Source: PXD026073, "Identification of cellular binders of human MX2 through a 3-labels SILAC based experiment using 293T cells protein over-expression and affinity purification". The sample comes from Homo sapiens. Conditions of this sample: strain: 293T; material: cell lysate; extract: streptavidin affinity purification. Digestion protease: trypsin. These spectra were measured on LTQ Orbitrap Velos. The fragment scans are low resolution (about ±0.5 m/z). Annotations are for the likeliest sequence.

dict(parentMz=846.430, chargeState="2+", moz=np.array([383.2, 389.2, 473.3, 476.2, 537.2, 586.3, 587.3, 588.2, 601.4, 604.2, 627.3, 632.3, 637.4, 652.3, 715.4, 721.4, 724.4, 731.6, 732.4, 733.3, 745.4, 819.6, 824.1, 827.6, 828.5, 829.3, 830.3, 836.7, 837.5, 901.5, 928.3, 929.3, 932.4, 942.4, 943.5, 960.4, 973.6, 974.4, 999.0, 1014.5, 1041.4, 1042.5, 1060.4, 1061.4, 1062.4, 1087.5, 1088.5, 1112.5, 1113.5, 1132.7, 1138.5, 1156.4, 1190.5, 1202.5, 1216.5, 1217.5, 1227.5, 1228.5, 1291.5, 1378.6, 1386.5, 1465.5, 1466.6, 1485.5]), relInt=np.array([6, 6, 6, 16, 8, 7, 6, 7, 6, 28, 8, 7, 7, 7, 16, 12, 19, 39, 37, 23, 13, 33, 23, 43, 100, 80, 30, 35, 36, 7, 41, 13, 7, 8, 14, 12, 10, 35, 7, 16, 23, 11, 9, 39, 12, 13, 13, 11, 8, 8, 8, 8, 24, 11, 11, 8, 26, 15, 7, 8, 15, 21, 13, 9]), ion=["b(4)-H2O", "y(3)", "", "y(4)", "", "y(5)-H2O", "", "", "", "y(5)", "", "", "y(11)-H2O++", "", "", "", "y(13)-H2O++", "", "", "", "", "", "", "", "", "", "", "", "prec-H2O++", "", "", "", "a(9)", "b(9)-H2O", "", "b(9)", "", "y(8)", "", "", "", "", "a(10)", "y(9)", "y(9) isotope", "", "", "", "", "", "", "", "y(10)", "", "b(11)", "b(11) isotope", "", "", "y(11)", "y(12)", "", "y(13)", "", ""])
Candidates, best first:
1. LISSTESELQQSYAK[+8.0142] (0.99)
Modified residues: a heavy SILAC label on K15; Share of listed intensity explained: 28%; Precursor neutral mass: 1690.845 Da; Residues the ladder does not order: E8-L9, Y13-K15